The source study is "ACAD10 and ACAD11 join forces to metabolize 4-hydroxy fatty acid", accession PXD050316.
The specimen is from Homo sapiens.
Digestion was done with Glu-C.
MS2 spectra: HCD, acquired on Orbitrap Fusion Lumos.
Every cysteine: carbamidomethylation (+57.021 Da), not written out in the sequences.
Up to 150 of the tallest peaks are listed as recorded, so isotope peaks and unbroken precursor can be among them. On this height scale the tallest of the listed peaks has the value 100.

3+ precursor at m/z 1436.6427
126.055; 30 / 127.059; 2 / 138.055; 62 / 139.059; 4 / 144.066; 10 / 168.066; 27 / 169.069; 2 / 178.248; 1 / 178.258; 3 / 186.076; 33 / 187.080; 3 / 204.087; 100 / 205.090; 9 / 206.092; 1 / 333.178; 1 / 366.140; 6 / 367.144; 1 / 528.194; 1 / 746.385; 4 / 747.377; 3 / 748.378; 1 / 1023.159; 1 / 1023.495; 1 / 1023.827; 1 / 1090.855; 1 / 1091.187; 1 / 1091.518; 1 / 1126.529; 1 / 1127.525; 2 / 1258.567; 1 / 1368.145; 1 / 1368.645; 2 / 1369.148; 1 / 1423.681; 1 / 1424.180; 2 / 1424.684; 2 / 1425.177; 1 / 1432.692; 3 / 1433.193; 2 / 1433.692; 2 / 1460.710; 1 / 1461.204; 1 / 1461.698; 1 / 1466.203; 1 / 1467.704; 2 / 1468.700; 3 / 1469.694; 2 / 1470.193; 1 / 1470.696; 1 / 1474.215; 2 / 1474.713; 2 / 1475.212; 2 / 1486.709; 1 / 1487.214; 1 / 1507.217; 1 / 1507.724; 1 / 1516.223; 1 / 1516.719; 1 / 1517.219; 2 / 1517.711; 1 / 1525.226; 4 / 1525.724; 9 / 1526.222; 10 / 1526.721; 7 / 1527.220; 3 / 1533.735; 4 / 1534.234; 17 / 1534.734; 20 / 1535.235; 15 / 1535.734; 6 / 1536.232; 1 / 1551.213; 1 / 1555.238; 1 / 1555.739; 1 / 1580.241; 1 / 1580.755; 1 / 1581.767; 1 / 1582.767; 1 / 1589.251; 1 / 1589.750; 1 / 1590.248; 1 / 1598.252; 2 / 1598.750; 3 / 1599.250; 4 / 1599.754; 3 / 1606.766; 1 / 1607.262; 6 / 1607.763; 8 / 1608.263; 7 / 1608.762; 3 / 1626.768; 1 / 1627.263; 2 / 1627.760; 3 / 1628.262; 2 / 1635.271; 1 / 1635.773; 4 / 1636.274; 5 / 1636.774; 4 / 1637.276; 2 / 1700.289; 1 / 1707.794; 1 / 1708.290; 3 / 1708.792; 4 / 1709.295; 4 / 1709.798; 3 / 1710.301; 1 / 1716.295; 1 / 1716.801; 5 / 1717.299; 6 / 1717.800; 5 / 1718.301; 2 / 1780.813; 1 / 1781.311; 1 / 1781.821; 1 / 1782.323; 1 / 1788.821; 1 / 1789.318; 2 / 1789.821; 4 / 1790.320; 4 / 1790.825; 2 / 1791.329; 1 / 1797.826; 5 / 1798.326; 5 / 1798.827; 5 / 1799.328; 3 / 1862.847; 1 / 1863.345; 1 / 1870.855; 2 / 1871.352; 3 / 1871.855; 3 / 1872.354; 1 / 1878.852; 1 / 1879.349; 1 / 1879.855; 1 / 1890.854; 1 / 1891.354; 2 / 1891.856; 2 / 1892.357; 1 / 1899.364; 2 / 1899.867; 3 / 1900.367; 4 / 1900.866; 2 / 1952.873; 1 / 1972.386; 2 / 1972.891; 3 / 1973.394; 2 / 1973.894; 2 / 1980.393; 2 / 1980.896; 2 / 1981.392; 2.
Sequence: QFN(HexNAc4Hex3Fuc1)STFRSVSELPIMHQDWLNGKE
Confidence: 90%
Mods: an N-glycan of composition HexNAc4Hex3Fuc1 on N3; Formula: C183H283N39O78S; Precursor error: -0.8 ppm; Intensity explained: 46%; Cleavages seen: 4 of 23; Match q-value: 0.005; Residues the ladder does not order: Q1-L12, I14-M15, H16-D18, W19-E24
Assigned peaks: 138.06 ox HexNAc fragment, 139.06 ox HexNAc fragment M+1, 144.07 ox HexNAc fragment, 168.07 ox HexNAc-2H2O, 169.07 ox HexNAc-2H2O M+1, 186.08 ox HexNAc-H2O, 187.08 ox HexNAc-H2O M+1, 204.09 ox HexNAc, 205.09 ox HexNAc M+1, 206.09 ox HexNAc M+2, 366.14 ox HexHexNAc, 367.14 ox HexHexNAc M+1, 528.19 ox Hex2HexNAc, 746.39 y6, 747.38 b13^2, 1126.53 y9, 1127.53 y9 M+1, 1467.70 y12, 1468.70 y12 M+1, 1469.69 y12 M+2, 1470.70 y12 M+3, 1533.74 Y1^2, 1606.77 Y1+Fuc^2, 1708.29 Y2+Fuc^2, 1708.79 Y2+Fuc^2 M+1, 1709.30 Y2+Fuc^2 M+2, 1709.80 Y2+Fuc^2 M+3